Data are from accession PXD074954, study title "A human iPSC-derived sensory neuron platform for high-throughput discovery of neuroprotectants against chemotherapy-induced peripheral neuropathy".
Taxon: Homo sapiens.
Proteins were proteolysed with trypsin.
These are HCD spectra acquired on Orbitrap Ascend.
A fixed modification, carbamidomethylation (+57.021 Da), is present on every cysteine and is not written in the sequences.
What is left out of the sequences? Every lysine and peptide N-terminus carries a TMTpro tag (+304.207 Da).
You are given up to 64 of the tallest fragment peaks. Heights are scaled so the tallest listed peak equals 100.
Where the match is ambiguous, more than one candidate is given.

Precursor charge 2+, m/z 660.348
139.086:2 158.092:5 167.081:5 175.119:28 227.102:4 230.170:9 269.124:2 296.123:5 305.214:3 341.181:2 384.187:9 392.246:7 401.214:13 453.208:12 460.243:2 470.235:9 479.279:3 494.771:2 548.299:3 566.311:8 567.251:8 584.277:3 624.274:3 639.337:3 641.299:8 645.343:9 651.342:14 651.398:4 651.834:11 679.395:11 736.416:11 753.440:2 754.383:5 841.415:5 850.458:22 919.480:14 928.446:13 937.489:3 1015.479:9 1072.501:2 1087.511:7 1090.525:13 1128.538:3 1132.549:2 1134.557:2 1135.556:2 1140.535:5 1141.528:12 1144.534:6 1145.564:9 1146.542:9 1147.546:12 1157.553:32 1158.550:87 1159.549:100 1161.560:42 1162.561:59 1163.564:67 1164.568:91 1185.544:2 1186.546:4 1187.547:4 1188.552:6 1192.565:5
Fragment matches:
y(1) +R 175.12
y(3) +PE 401.21
y(4) +S(-h2o) 470.24
y(5) +N 584.28
y(6) +G 641.30
y(7) +L 754.38
y(8) +S 841.42
y(9) +S 928.45
b(1) +S 392.25
b(2) +S 479.28
b(3) +S 566.31
b(4) +L 679.40
b(5) +G 736.42
b(6) +N 850.46
b(7) +S(-h2o) 919.48
b(9) +PE 1145.56
y(1)-NH3 158.09
y(3)-NH3 384.19
y(4)-NH3 453.21
y(5)-NH3 567.25
y(6)-NH3 624.27
b(3)-H2O 548.30
b(9)-NH3 1128.54
a(4) 651.40
prec-H2O++ 651.34
prec-NH3++ 651.83
int S(-h2o)PE 296.12
whole tag 305.21
Likeliest peptide: SSSLGNS(-h2o)PER, probability 90%
Modified residues: dehydration on S7
Bond coverage: 8 of 9
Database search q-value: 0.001
Protein match: Alpha-tubulin N-acetyltransferase 1 (ATAT1, Q5SQI0)
Location: 270-279
Stretches of unproven order: P8-E9